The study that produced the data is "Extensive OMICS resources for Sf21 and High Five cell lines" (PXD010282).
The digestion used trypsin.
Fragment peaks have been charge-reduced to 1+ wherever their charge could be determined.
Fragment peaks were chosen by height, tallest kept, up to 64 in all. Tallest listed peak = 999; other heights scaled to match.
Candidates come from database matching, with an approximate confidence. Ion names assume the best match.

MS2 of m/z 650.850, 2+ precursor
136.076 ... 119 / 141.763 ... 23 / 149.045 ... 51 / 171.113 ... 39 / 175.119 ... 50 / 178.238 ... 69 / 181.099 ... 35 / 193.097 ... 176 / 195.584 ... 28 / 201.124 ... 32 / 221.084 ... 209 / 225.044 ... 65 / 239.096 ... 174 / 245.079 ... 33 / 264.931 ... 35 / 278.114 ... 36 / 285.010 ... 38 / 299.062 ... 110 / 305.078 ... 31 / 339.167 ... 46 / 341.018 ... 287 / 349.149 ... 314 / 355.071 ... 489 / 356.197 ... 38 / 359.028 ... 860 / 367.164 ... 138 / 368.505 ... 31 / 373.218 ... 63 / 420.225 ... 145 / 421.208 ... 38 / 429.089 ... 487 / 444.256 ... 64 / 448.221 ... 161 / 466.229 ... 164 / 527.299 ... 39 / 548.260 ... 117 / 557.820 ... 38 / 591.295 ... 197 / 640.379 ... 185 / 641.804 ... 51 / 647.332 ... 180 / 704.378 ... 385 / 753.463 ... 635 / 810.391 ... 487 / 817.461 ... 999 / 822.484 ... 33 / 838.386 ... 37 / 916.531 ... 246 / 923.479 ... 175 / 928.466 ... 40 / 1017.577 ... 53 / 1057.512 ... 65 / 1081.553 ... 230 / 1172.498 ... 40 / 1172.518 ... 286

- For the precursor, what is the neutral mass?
  1299.685 Da, found by subtracting 1.00728 from the m/z and multiplying the difference by 2.

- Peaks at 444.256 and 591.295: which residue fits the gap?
  The interval measures 147.039 and matches methionine (M) with oxidation, residue mass 147.035.

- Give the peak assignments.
  817.461  y7
753.463  y7-CH4SO
704.378  y6
916.531  y8
591.295  y5
640.379  y6-CH4SO
466.229  b5-H2O
367.164  b4-H2O
444.256  y4
373.218  y3
1017.577  y9
175.119  y1
356.197  y3-NH3
557.820  y10²⁺

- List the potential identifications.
  EGPTVLIM(+15.99)APTR
Estimated confidence: high

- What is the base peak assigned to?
  m/z 817.461 is y7: the last 7 residues (LIMAPTR), charge 1+.

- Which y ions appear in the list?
  y1, y3, y4, y5, y6, y7, y8, y9 and y10.

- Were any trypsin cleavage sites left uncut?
  None were missed.

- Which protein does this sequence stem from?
  RNA helicase (LOC113499171, A0A7E5W479, Trichoplusia ni), residues 328 to 339.